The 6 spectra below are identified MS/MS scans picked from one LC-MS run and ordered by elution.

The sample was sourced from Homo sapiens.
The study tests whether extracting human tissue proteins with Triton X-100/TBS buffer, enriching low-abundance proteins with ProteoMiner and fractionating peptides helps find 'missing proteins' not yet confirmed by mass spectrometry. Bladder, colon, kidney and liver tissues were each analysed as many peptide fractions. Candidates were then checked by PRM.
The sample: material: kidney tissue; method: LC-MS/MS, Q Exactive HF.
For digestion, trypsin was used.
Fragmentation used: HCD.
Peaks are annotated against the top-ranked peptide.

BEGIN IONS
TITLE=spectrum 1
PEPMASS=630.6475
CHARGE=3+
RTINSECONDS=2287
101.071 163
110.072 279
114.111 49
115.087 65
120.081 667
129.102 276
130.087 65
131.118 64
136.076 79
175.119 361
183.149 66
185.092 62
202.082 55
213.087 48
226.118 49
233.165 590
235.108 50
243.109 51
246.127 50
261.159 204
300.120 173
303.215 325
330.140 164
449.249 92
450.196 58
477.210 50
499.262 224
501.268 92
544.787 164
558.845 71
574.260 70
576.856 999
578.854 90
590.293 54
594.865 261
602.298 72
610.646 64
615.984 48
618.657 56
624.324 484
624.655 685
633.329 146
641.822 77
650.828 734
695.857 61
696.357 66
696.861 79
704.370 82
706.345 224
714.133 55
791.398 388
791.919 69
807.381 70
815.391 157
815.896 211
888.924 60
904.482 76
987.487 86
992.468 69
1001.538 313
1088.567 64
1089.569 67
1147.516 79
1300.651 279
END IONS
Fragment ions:
y1 175.119
y2 303.215
y5 633.329
y6 704.370
y7 791.398
y8 904.482
y9 1001.538
y9 2+ 501.268
y10 1088.567
y10 2+ 544.787
y11 2+ 602.298
y12 1300.651
y12 2+ 650.828
y15 2+ 815.391
y16 2+ 888.924
b2 261.159
b5 590.293
y12-H2O 2+ 641.822
y13-NH3 2+ 706.345
a2 233.165
p-H2O 3+ 624.655
int(SP) 185.092
int(SN) 202.082
int(PD) 213.087
int(QP) 226.118
int(FS) 235.108
int(NQ) 243.109
int(PDS) 300.120
int(SNQ) 330.140
int(FSNQ) 477.210
imm Q 101.071
imm F 120.081
y15 2+ 13C 815.896
y10 13C 1089.569
Putative IDs: {"IFSNQPDSPISASQDKR": 0.99}
PTMs: none | Share of listed intensity explained: 63% | From protein: Nephrocystin-4 (NPHP4, O75161) | Protein positions: 135-151

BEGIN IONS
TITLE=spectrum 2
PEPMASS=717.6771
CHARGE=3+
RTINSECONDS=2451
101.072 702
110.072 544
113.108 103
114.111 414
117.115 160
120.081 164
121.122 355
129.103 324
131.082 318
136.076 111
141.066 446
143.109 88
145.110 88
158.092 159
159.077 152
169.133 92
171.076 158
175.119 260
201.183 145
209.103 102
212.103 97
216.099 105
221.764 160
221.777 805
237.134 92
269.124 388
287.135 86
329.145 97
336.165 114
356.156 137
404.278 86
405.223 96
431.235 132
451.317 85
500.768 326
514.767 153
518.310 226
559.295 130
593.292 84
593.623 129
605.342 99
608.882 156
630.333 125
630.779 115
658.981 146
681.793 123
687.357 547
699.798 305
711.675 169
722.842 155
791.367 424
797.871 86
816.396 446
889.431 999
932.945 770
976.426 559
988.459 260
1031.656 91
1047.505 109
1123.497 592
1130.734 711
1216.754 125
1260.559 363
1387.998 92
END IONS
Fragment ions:
y1 175.119
y4 431.235
y5 559.295
y6 630.333
y7 687.357
y8 816.396
y9 976.426
y10 1123.497
y11 1260.559
y11 2+ 630.779
y13 2+ 722.842
y14 2+ 791.367
y16 2+ 889.431
y17 2+ 932.945
y19 2+ 1047.505
b2 159.077
b3 287.135
b10 2+ 514.767
y1-NH3 158.092
y18-NH3 2+ 988.459
b2-H2O 141.066
b3-H2O 269.124
b4-H2O 356.156
a2 131.082
p-H2O 3+ 711.675
int(HA) 209.103
int(QS) 216.099
int(VH) 237.134
int(PVHA) 405.223
int(PVHAL) 518.310
imm Q 101.072
imm H 110.072
imm F 120.081
Putative IDs: {"GTQSPVHALHFC[Carbamidomethyl]EGAQAQGR": 0.99}
PTMs: carbamidomethylation on C12 | Share of listed intensity explained: 63% | From protein: Guanine nucleotide-binding protein subunit beta-like protein 1 (GNB1L, Q9BYB4) | Protein positions: 18-37

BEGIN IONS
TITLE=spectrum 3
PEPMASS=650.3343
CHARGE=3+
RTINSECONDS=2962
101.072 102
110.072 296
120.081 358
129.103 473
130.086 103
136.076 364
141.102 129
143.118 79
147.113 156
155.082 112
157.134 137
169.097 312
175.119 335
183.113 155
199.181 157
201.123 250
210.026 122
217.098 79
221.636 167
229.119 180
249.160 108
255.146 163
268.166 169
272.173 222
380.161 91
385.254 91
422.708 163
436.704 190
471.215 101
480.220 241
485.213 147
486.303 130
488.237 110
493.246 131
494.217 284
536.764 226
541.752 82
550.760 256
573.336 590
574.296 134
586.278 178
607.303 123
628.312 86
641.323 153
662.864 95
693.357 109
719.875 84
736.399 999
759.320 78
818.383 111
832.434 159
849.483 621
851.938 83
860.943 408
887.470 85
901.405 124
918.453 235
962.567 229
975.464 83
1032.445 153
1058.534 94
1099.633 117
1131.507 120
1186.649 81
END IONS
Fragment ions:
y1 175.119
y2 272.173
y3 385.254
y4 486.303
y5 573.336
y6 736.399
y7 849.483
y8 962.567
y9 1099.633
y10 1186.649
y12 2+ 719.875
y14 2+ 832.434
y15 2+ 860.943
y15 3+ 574.296
y16 2+ 918.453
b2 229.119
b9 2+ 494.217
b10 2+ 550.760
b11 2+ 607.303
y2-NH3 255.146
y15-H2O 2+ 851.938
b9-H2O 2+ 485.213
b10-H2O 2+ 541.752
a2 201.123
int(GP) 155.082
imm Q 101.072
imm H 110.072
imm Y 136.076
Putative IDs: {"LN[Deamidated]GPQDHSHLLYSTIPR": 0.99}
PTMs: deamidation on N2 | Share of listed intensity explained: 56% | From protein: Catenin delta-1 (CTNND1, O60716) | Protein positions: 85-101

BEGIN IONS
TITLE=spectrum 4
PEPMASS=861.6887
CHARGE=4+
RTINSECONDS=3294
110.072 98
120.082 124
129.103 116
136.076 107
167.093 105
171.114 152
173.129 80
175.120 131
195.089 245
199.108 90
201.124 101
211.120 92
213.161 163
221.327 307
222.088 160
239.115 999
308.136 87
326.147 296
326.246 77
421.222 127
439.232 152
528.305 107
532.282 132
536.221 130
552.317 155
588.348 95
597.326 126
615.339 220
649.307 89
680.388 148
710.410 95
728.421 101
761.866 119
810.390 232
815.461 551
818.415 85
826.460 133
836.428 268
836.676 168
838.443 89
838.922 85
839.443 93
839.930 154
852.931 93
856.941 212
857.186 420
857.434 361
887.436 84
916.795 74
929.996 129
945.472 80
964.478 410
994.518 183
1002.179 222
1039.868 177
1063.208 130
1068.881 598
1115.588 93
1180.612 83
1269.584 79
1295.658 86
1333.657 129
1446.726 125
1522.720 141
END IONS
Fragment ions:
y1 175.120
y6 588.348
y8 838.443
y10 2+ 532.282
y15 2+ 815.461
y17 2+ 929.996
y18 2+ 994.518
y20 2+ 1115.588
y26 3+ 945.472
y27 3+ 964.478
y28 3+ 1002.179
y29 3+ 1039.868
y30 3+ 1068.881
b2 239.115
b3 326.147
b4 439.232
b5 552.317
b3-H2O 308.136
b4-H2O 421.222
b9-H2O 836.428
a2 211.120
p-H2O 4+ 856.941
p-NH3 4+ 857.186
int(LG) 171.114
int(SL-CO) 173.129
int(SL) 201.124
imm H 110.072
imm Y 136.076
y8 13C 839.443
p-NH3 4+ 13C 857.434
Putative IDs: {"THSLLGSGTTEENKENDLRPSLPQSYAATVAR with an M+1 precursor": 0.90}
PTMs: none | Share of listed intensity explained: 60% | From protein: WD repeat domain phosphoinositide-interacting protein 1 (WIPI1, Q5MNZ9) | Protein positions: 356-387

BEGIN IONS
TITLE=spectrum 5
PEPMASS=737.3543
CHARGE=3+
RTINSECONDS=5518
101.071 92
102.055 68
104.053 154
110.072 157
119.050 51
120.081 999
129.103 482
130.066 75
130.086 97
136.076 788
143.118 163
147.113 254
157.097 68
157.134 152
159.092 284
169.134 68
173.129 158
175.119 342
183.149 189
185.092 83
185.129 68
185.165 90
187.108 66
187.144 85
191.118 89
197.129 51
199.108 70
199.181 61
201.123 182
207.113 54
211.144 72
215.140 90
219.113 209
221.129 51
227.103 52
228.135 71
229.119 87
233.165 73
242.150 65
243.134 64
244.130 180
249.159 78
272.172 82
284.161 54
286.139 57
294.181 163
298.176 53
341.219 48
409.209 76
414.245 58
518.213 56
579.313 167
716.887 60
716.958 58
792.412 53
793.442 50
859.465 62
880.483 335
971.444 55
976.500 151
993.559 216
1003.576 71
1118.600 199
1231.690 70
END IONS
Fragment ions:
y1 147.113
y2 294.181
y3 409.209
y5 579.313
y7 793.442
y8 880.483
y9 993.559
b2 219.113
y1-H2O 129.103
y1-NH3 130.086
a2 191.118
int(GID) 286.139
imm E 102.055
imm F 120.081
imm Y 136.076
Putative IDs: {"FAEDNFNNTYISTIGIDFK with an M+1 precursor": 0.90}
PTMs: none | Share of listed intensity explained: 46% | From protein: Ras-related protein Rab-13 (RAB13, P51153) | Protein positions: 28-46

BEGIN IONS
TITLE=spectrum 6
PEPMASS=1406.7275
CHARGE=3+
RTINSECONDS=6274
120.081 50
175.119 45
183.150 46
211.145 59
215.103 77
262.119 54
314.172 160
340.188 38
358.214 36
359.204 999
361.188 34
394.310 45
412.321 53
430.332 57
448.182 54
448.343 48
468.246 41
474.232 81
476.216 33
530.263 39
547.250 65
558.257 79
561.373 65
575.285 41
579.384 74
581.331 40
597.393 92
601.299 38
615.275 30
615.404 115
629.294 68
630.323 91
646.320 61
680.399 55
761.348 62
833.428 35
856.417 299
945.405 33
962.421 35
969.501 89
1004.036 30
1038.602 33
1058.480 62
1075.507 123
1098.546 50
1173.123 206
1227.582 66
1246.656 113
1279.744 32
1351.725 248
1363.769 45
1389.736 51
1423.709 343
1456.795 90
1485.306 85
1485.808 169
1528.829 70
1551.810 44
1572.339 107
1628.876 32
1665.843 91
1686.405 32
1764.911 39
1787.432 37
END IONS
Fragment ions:
y1 175.119
y3 359.204
y4 474.232
y6 630.323
y8 856.417
y9 969.501
y10 1098.546
y11 1227.582
y13 1423.709
y14 1551.810
y15 1665.843
y15 2+ 833.428
y16 1764.911
y21 2+ 1173.123
y22 2+ 1246.656
y24 2+ 1351.725
y26 2+ 1456.795
y27 2+ 1485.306
y28 2+ 1528.829
y29 2+ 1572.339
y30 2+ 1628.876
b2 215.103
b3 314.172
b5 575.285
b6 646.320
b7 761.348
b9 962.421
b10 1075.507
b5-NH3 558.257
b6-NH3 629.294
b9-NH3 945.405
b10-NH3 1058.480
b26-NH3 2+ 1389.736
int(PL-CO) 183.150
int(PL) 211.145
int(FN) 262.119
int(PLE) 340.188
int(PIF) 358.214
int(VFN) 361.188
int(FNAN[Deamidated]) 448.182
int(PLEQ) 468.246
int(DVFN) 476.216
int(PLEQL) 581.331
int(PLEQLV) 680.399
imm F 120.081
y27 2+ 13C 1485.808
Putative IDs: {"VDVFNAN[Deamidated]SNLSSGPLPIFPLEQLVNKPVEELPEGVDPSR": 0.90, "VDVFNANSN[Deamidated]LSSGPLPIFPLEQLVNKPVEELPEGVDPSR": 0.10}
PTMs: deamidation on N7 | Share of listed intensity explained: 84% | From protein: Villin-1 (VIL1, P09327) | Protein positions: 750-788